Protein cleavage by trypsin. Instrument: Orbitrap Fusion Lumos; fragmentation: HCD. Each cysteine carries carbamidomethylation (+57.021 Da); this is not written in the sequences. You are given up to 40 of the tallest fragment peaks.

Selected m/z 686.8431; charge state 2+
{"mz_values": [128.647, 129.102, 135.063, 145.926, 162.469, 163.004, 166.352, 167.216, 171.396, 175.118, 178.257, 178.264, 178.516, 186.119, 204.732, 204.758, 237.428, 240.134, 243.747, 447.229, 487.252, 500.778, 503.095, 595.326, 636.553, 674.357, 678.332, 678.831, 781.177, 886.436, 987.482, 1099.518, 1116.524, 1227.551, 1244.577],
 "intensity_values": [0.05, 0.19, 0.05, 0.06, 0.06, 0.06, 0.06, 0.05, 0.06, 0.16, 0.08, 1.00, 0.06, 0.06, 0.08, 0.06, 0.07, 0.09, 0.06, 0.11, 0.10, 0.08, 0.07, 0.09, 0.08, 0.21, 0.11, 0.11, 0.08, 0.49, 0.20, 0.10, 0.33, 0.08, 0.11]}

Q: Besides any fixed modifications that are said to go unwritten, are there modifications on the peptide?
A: No, none.

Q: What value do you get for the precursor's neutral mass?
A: First m/z − 1.00728, then × 2: 1371.672 Da.

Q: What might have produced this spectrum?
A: KQETPDQVGSQR (secure, 99%)

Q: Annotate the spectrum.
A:
175.118,y1
240.134,b2-NH3
447.229,y4
487.252,b4
674.357,y6
678.332,prec-NH3^2
678.831,prec-NH3^2 13C
886.436,y8
987.482,y9
1116.524,y10
1227.551,y11-NH3
1244.577,y11

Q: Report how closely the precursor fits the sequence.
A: m/z calculated: 686.8444. Resulting error: -1.9 ppm.

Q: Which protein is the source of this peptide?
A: Protein kinase C epsilon type (PRKCE, A0A8I5NUI2, Papio anubis), residues 225 to 236.

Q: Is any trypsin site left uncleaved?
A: 1 missed, following K1.

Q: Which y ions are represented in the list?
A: y1, y4, y6, y8, y9, y10 and y11.